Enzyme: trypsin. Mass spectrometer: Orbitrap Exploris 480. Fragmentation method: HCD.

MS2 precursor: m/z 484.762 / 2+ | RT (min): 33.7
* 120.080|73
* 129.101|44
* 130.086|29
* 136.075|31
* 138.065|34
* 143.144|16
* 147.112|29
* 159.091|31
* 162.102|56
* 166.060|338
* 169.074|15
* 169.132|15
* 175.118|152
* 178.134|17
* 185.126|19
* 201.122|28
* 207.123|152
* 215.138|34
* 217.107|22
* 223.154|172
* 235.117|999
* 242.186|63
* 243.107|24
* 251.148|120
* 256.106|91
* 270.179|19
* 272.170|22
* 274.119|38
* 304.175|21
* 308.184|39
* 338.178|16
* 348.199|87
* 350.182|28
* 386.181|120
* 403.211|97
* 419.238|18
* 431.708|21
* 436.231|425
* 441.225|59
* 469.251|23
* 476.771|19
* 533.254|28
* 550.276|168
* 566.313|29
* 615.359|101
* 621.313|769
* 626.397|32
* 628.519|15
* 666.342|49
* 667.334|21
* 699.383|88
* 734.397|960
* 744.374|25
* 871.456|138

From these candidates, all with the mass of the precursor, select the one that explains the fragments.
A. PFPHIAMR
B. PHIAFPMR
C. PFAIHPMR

Candidate B: PHIAFPMR. b and y ions matched to peaks: 3 for A, 10 for B and 5 for C.

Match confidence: 0.99
Ions assigned: 175.118 (y1), 403.211 (y3), 550.276 (y4), 621.313 (y5), 734.397 (y6), 871.456 (y7), 436.231 (y7^2), 235.117 (b2), 348.199 (b3), 419.238 (b4), 386.181 (y3-NH3), 533.254 (y4-NH3), 217.107 (b2-H2O), 207.123 (a2), 185.126 (int. IA), 223.154 (int. HI-CO), 251.148 (int. HI), 469.251 (int. HIAF), 120.080 (F immonium)